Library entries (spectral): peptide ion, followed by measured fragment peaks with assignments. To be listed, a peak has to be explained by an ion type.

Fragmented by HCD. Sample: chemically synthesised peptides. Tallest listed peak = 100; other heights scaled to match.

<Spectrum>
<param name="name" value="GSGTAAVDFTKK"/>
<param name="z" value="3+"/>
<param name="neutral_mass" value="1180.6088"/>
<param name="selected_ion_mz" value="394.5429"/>
<MZ>117.066 120.081 129.102 131.081 145.061 147.113 159.076 212.103 230.113 230.150 262.165 275.207 301.151 369.215 376.255 388.539 404.732 427.192 440.251 490.777 510.279 519.285 523.324 638.350 737.418 808.457 879.495</MZ>
<ab>46 55 50 24 49 22 22 37 15 16 19 15 16 19 25 27 29 39 55 30 40 41 49 100 62 58 37</ab>
<annotation>"a2" "imm. F" "y1-H2O" "GT-CO internal" "b2" "y1" "GT internal" "GTA-H2O internal" "GTA internal" "TK internal" "y4^2" "y2" "GTAA internal" "y6^2" "y3" "precursor-H2O^3" "y7^2" "b6-H2O" "y8^2" "y9^2" "y10-H2O^2" "y10^2" "y4" "y5" "y6" "y7" "y8"</annotation>
</Spectrum>
Estimated probability: 99%

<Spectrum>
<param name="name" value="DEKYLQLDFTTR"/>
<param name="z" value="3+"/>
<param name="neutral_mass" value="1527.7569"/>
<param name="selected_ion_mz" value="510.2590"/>
<MZ>120.081 136.076 175.119 217.082 229.118 245.076 262.645 276.166 373.172 377.213 380.680 389.192 431.725 518.224 524.282 533.309 536.235 621.303 634.337 639.309 642.850 649.317 734.383 752.393 760.352 777.377 863.426 1005.488</MZ>
<ab>13 4 4 17 8 12 6 9 5 38 4 13 7 5 75 9 15 9 4 100 15 27 4 50 9 30 4 6</ab>
<annotation>"imm. F" "imm. Y" "y1" "a2" "LD internal" "b2" "y4^2" "y2" "b3" "y3" "b6-NH3^2" "b6^2" "y7-H2O^2" "b4-H2O" "y4" "KYLQ internal" "b4" "y5-H2O" "y10-NH3^2" "y5" "y10^2" "b5" "y6-H2O" "y6" "b6-NH3" "b6" "y7-NH3" "b8"</annotation>
</Spectrum>
Estimated probability: 99%